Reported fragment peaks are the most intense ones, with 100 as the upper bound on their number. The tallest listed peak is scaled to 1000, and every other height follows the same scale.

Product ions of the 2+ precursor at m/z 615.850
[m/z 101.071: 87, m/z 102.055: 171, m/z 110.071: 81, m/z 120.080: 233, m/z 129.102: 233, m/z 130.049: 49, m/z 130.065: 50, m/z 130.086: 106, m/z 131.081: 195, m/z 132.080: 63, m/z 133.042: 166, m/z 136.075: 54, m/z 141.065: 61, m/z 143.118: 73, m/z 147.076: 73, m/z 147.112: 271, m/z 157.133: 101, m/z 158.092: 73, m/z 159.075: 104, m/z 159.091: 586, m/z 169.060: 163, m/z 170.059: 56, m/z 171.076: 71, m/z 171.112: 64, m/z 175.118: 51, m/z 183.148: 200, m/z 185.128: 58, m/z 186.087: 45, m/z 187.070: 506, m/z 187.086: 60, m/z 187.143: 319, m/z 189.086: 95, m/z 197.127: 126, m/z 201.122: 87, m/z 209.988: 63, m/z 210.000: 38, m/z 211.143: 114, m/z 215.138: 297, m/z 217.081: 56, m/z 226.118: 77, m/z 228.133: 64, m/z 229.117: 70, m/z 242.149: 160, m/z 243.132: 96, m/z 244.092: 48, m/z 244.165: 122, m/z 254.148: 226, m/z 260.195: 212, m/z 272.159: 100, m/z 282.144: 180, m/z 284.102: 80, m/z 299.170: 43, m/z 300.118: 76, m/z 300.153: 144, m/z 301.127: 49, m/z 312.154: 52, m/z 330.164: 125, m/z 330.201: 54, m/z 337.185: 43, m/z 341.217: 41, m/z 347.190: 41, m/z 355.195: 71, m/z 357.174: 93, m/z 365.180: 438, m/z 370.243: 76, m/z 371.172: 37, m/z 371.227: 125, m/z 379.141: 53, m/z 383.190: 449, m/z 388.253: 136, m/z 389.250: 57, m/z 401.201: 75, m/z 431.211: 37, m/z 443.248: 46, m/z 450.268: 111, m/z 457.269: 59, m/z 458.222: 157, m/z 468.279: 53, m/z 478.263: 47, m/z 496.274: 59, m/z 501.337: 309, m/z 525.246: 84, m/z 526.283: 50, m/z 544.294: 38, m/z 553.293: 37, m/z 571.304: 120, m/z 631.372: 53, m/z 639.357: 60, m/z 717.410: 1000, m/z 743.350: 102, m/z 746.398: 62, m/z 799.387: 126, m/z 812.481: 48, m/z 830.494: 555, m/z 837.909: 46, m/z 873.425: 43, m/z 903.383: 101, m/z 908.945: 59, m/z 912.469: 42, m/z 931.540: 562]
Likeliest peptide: EGLTLTDLQLK - 0.99
PTMs: none
Formula: C54H95N13O19
Explained intensity: 58%
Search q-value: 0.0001
Source protein: GrpE protein homolog (LOC116305516, A0A6P8IZZ6)
Precursor neutral mass: 1229.685 Da
Specificity: one end was not made by the enzyme
Explained peaks: 101.07 (immonium Q), 102.06 (a1+), 129.10 (y1-H2O+), 130.09 (y1-NH3+), 143.12 (internal GL-CO), 147.11 (y1+), 159.08 (a2+), 169.06 (b2-H2O+), 171.11 (internal GL), 187.07 (b2+), 187.14 (internal LT-CO), 189.09 (internal TD-CO), 197.13 (internal LT-H2O), 201.12 (internal DL-CO), 215.14 (internal LT), 217.08 (internal TD), 229.12 (internal DL), 242.15 (internal LQ), 260.20 (y2+), 272.16 (a3+), 282.14 (b3-H2O+), 300.15 (b3+), 312.15 (internal LTD-H2O), 330.16 (internal LTD), 357.17 (internal DLQ), 370.24 (y3-H2O+), 371.23 (y3-NH3+), 383.19 (b4-H2O+), 388.25 (y3+), 401.20 (b4+), 431.21 (internal TLTD), 443.25 (internal LTDL), 457.27 (y8-H2O++), 458.22 (internal TDLQ), 496.27 (b5-H2O+), 501.34 (y4+), 717.41 (y6+), 812.48 (y7-H2O+), 830.49 (y7+), 931.54 (y8+)

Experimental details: The origin of the sample is Actinia fragacea. Experimental condition: extract: SDT buffer protein extract, trypsin digest. The proteins had been digested by trypsin. How were the spectra acquired? On Q Exactive HF, using HCD.